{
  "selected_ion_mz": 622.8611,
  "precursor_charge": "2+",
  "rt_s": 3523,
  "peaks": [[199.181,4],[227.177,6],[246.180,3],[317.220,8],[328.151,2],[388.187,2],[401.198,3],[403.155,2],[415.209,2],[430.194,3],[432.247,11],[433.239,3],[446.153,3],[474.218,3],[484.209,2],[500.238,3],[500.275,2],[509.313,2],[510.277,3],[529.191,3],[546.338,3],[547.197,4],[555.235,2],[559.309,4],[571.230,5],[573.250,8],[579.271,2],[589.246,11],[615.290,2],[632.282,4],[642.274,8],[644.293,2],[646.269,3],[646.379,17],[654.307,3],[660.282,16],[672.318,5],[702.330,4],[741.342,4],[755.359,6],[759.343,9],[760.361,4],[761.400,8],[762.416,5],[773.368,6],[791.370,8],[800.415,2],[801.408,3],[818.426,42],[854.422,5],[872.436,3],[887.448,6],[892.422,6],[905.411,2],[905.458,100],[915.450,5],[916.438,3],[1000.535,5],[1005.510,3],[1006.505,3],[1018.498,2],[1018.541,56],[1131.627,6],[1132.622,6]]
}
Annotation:
246.180  y2
317.220  y3
432.247  y4
646.379  y6
761.400  y7
818.426  y8
905.458  y9
1018.541  y10
1131.627  y11
227.177  b2
800.415  y8-H2O
801.408  y8-NH3
401.198  y8-NH3++
887.448  y9-H2O
1000.535  y10-H2O
199.181  a2
1132.622  y11 iso1
Candidate: LLISGDTLDAVK (50%); alternatively LLISGDTIDAVK (50%)
Measured neutral mass: 1243.708 Da

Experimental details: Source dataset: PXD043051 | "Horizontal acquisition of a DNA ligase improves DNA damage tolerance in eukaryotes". Sample organism: Adineta vaga. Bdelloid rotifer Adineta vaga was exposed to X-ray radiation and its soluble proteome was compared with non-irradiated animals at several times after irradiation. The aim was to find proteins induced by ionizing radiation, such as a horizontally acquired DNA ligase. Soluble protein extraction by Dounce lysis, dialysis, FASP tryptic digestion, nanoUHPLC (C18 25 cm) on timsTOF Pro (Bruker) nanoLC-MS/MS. Protein cleavage by trypsin. Instrument: timsTOF Pro.